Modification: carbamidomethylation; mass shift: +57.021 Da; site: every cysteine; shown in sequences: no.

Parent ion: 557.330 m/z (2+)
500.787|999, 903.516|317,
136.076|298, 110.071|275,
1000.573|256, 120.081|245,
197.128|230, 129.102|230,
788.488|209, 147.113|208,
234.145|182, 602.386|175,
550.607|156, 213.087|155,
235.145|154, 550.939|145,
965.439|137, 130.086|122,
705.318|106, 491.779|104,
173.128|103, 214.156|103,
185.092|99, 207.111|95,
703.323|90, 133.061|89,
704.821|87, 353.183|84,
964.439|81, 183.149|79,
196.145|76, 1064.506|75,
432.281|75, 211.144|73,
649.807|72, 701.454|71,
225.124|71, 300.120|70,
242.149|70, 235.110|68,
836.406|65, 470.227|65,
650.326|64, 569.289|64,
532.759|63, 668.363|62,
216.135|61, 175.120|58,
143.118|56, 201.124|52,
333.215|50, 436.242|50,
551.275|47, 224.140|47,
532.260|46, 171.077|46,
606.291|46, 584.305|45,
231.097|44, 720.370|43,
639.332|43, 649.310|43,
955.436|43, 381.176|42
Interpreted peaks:
y10^2: 500.787
y9: 903.516
y10: 1000.573
y1-18: 129.102
y8: 788.488
y1: 147.113
y2: 234.145
y6: 602.386
y1-17: 130.086
y10-18^2: 491.779
a2: 183.149
y4: 432.281
b2: 211.144
y7: 701.454
internal PDS: 300.120
internal PDSVA: 470.227
y2-18: 216.135
y3: 333.215
Proposed peptide: IPDSVAVVVSK
Conf.: secure
Mods: none | Explained intensity: 44% | Cleavages seen: 9 of 10 | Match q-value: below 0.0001 | Measured neutral mass: 1112.645 Da | Order not fixed by the main ion series: A6-V7

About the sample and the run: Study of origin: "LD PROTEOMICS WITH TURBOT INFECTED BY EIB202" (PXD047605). This one is from Scophthalmus maximus. Experimental condition: material: liver lipid droplets; time: 48 hours post-injection; treatment: PBS injection (control). Enzyme: trypsin. The peptide ions were fragmented by HCD; the mass spectrometer was Q Exactive HF.